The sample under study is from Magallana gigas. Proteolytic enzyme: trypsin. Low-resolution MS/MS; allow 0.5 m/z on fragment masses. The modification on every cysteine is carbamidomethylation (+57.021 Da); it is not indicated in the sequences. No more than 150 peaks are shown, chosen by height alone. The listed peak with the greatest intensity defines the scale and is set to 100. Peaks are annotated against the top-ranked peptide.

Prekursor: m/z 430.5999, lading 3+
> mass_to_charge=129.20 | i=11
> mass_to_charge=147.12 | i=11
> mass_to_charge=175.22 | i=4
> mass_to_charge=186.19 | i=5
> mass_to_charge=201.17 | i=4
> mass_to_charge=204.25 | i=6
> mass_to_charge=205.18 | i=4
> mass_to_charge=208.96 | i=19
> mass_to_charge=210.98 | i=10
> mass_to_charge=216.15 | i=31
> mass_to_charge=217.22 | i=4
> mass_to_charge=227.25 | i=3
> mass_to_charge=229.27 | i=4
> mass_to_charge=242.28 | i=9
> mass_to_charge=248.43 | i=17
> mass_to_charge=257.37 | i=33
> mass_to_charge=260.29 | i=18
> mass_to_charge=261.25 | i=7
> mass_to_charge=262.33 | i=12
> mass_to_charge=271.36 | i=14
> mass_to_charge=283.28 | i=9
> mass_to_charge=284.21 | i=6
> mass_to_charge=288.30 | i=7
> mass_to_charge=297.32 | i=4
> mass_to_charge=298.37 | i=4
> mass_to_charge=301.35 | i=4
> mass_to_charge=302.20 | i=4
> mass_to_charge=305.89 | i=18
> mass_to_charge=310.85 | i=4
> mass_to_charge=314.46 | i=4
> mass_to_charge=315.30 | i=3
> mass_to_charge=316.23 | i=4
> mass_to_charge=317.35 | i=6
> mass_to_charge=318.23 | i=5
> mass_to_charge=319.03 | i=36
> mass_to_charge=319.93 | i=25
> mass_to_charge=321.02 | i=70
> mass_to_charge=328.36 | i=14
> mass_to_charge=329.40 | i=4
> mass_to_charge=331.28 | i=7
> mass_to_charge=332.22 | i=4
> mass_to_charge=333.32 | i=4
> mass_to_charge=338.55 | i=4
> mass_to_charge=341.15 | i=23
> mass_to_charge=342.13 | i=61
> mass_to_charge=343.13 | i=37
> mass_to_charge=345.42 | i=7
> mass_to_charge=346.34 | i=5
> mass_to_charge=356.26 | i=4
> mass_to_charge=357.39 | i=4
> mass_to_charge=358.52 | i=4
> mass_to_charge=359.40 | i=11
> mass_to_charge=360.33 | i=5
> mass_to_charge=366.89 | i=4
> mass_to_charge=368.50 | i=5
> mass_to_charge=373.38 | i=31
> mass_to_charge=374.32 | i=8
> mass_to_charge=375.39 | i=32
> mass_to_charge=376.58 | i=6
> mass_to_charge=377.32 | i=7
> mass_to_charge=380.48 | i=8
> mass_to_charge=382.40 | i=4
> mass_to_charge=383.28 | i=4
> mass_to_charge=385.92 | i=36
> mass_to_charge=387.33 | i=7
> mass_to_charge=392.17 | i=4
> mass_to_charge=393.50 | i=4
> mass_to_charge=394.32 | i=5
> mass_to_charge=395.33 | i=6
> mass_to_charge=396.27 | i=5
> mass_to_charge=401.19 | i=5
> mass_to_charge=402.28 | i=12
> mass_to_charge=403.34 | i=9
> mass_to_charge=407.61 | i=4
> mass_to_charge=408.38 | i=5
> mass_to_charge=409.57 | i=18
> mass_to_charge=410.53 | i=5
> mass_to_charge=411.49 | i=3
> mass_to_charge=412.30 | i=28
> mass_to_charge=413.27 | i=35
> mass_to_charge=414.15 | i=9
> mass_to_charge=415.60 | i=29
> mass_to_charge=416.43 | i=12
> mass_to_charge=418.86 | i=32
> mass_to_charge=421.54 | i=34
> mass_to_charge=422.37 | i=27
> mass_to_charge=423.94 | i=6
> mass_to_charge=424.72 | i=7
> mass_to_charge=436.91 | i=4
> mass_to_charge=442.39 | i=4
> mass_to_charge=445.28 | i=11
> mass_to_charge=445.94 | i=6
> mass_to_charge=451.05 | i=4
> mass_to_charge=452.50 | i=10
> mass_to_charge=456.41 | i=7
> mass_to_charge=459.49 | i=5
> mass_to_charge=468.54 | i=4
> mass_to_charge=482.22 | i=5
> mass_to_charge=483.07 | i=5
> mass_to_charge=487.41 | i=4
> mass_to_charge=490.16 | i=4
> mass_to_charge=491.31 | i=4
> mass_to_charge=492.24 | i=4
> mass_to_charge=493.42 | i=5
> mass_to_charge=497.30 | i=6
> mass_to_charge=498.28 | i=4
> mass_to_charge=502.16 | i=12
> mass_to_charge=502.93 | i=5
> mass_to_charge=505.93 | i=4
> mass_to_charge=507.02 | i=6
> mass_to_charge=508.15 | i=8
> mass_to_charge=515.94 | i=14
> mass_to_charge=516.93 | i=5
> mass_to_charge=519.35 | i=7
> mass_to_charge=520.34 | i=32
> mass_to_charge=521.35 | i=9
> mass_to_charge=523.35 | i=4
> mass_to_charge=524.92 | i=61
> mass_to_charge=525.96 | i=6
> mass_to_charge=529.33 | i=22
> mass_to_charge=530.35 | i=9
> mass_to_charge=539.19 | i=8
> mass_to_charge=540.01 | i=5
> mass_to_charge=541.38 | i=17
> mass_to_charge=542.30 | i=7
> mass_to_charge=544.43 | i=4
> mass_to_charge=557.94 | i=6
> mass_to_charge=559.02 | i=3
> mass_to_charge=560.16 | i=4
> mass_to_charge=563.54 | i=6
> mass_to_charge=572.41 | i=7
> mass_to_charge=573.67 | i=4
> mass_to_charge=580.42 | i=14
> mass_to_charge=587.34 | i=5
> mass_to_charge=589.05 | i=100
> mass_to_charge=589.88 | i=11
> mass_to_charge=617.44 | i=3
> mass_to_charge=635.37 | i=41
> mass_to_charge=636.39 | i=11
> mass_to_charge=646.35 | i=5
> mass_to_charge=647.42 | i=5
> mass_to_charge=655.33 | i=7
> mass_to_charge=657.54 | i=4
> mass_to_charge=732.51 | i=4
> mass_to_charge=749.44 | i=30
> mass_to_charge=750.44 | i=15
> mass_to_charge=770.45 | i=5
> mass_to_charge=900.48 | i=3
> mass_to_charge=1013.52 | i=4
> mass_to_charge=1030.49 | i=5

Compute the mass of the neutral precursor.
By the relation M = (m/z − 1.00728) × 3, M is 1288.778 Da.

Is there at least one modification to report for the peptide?
Modifications to report: none.

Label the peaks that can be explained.
y1 (147.12), y2 (260.29), y3 (373.38), y4 (520.34), y5 (635.37), y6 (749.44), y6^2 (375.39), y9^2 (524.92), y10^2 (589.05), b2 (242.28), b4 (442.39), b5 (541.38), b5^2 (271.36), b6 (655.33), b6^2 (328.36), b7 (770.45), b7^2 (385.92), y1-H2O (129.20), b5-H2O^2 (262.33), b9^2 or y9-H2O^2 (515.94), y3 13C (374.32), y4 13C (521.35), b5 13C (542.30), y5 13C (636.39), y6 13C (750.44)

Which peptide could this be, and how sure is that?
* IKLSVNDFIIK, secure

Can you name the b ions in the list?
b2, b4, b5, b6 and b7.

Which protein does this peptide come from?
Acetyltransferase component of pyruvate dehydrogenase complex (A0A8W8MV80), residues 366 to 376; number of other genes with the same peptide: 3.